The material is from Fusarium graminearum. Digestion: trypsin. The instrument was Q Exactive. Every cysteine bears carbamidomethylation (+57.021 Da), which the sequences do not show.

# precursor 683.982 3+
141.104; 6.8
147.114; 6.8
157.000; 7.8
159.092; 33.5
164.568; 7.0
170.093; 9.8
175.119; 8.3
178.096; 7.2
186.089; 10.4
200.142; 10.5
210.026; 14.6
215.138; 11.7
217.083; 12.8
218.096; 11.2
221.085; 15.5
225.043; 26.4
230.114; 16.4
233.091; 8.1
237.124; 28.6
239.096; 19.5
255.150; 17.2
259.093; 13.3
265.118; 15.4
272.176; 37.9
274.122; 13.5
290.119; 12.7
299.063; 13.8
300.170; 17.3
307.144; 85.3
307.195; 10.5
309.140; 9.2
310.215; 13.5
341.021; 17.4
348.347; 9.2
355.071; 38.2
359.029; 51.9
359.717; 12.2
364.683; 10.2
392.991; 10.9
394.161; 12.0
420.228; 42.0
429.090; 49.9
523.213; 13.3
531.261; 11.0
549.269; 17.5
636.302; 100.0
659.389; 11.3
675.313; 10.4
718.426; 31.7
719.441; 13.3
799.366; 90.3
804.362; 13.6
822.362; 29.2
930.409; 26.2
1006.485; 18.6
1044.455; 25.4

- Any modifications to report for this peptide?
  No, none.

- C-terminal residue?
  Lysine, symbol K.

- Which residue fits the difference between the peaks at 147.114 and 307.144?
  gap=160.030; residue=cysteine (C) with carbamidomethylation; residue mass=160.031

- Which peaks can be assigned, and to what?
  y(1)+ (147.11) | imm(W) (159.09) | int AN (186.09) | int IT (215.14) | int SE (217.08) | int TY-CO (237.12) | int EE (259.09) | int TY (265.12) | a(2)+ (272.18) | int LC (274.12) | y(2)-NH3+ (290.12) | b(2)+ (300.17) | y(2)+ (307.14) | int TYE (394.16) | y(3)+ (420.23) | y(4)-H2O+ (531.26) | y(4)+ (549.27) | y(5)+ (636.30) | b(5)-H2O+ (675.31) | y(6)+ (799.37) | b(6)-H2O+ (804.36) | b(6)+ (822.36) | y(7)+ (930.41) | b(8)+ (1006.49) | y(8)+ (1044.46)

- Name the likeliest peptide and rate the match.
  WITYEELANMYSELCK (99%)

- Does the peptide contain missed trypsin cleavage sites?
  The peptide contains none.

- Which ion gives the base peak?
  Identity of m/z 636.302: y(5)+ - the last 5 residues (SELCK), charge 1+.

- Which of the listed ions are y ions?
  y1, y2, y3, y4, y5, y6, y7 and y8.

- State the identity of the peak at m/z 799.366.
  Ion y(6)+ is the peak at m/z 799.366: the last 6 residues (YSELCK), charge 1+.